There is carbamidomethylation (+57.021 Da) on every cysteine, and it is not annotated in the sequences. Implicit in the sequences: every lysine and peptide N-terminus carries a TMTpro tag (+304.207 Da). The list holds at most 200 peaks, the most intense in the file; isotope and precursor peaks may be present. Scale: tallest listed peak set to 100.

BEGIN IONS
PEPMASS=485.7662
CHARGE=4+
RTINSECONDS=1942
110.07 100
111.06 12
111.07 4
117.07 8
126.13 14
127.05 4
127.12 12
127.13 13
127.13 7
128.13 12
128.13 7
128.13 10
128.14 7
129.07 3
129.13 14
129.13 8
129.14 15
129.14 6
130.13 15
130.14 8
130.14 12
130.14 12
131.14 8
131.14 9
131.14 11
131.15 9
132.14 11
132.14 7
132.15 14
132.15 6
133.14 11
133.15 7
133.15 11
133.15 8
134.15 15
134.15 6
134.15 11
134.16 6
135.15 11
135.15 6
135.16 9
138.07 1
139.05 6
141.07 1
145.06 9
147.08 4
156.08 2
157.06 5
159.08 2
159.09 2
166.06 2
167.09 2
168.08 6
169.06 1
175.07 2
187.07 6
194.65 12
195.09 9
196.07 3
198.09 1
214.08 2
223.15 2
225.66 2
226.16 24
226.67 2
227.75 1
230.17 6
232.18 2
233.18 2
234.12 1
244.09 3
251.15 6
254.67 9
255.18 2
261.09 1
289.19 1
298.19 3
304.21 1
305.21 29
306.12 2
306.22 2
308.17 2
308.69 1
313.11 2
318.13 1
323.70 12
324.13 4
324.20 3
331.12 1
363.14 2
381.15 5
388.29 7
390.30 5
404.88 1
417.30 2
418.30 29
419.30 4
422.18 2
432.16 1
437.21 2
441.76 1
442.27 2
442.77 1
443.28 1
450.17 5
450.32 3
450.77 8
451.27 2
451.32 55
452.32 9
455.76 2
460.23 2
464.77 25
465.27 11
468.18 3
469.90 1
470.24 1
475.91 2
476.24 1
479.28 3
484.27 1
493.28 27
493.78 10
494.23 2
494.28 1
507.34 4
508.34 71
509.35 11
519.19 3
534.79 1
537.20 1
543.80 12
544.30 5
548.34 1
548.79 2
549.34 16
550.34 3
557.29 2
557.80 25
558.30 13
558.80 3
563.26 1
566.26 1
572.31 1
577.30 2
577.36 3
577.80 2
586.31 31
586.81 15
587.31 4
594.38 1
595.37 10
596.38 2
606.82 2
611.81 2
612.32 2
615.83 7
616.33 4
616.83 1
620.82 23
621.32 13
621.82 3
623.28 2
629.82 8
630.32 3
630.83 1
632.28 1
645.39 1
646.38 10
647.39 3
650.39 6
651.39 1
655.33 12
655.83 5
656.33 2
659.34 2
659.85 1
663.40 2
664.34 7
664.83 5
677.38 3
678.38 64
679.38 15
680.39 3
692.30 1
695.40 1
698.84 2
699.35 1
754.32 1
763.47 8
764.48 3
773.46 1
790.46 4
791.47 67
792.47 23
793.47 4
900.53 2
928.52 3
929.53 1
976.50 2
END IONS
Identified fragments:
451.32 y1
226.16 y1^2
508.34 y2
254.67 y2^2
595.37 y3
298.19 y3^2
418.30 b1
549.34 b2
678.38 b3
791.47 b4
928.52 b5
464.77 b5^2
493.28 b6^2
557.80 b7^2
586.31 b8^2
629.82 b9^2
577.36 y3-H2O
289.19 y3-H2O^2
773.46 b4-H2O
455.76 b5-H2O^2
548.79 b7-H2O^2
577.30 b8-H2O^2
620.82 b9-H2O^2
664.34 b10-H2O^2
390.30 a1
650.39 a3
763.47 a4
900.53 a5
117.07 int(GS-CO)
127.05 int(GS-H2O)
145.06 int(GS)
147.08 int(SS-CO)
157.06 int(SS-H2O)
159.08 int(GE-CO)
167.09 int(HG-CO)
169.06 int(GE-H2O)
175.07 int(SS)
187.07 int(GE)
195.09 int(HG)
223.15 int(LH-CO)
244.09 int(GEG)
251.15 int(LH)
261.09 int(ME)
306.12 int(HGE-H2O)
308.17 int(LHG)
324.13 int(HGE)
331.12 int(GEGS)
381.15 int(HGEG)
437.21 int(ELHG)
110.07 immonium H
305.21 whole tag
126.13 reporter ion
127.12 reporter ion
127.13 reporter ion
127.13 reporter ion
128.13 reporter ion
128.13 reporter ion
128.13 reporter ion
128.14 reporter ion
129.13 reporter ion
129.13 reporter ion
129.14 reporter ion
129.14 reporter ion
130.13 reporter ion
130.14 reporter ion
130.14 reporter ion
130.14 reporter ion
131.14 reporter ion
131.14 reporter ion
131.14 reporter ion
131.15 reporter ion
132.14 reporter ion
132.14 reporter ion
132.15 reporter ion
132.15 reporter ion
133.14 reporter ion
133.15 reporter ion
133.15 reporter ion
133.15 reporter ion
134.15 reporter ion
134.15 reporter ion
134.15 reporter ion
134.16 reporter ion
135.15 reporter ion
135.15 reporter ion
135.16 reporter ion
111.07 immonium H M+1
226.67 y1^2 M+1
255.18 y2^2 M+1
306.22 whole tag M+1
419.30 b1 M+1
452.32 y1 M+1
465.27 b5^2 M+1
493.78 b6^2 M+1
494.28 b6^2 M+2
509.35 y2 M+1
550.34 b2 M+1
558.30 b7^2 M+1
558.80 b7^2 M+2
577.80 b8-H2O^2 M+1
586.81 b8^2 M+1
587.31 b8^2 M+2
596.38 y3 M+1
621.32 b9-H2O^2 M+1
621.82 b9-H2O^2 M+2
630.32 b9^2 M+1
630.83 b9^2 M+2
651.39 a3 M+1
664.83 b10-H2O^2 M+1
679.38 b3 M+1
680.39 b3 M+2
764.48 a4 M+1
792.47 b4 M+1
793.47 b4 M+2
929.53 b5 M+1
Match: LMELHGEGSSSGK (prob. 99%)
Molecular formula: C70[13C]14H140N18[15N]4O27S
Theoretical neutral mass: 1939.0330 Da
Precursor mass error: +1.4 ppm
Matched intensity: 83%
Bond coverage: 12 of 12
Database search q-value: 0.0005
From protein: Small ribosomal subunit protein eS1 (RPS3A, P61247)

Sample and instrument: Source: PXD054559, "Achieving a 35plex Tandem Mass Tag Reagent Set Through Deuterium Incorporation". The analysed material came from Homo sapiens. The sample: material: cells. Peptides were generated by digestion with trypsin. Fragment ions were generated by HCD.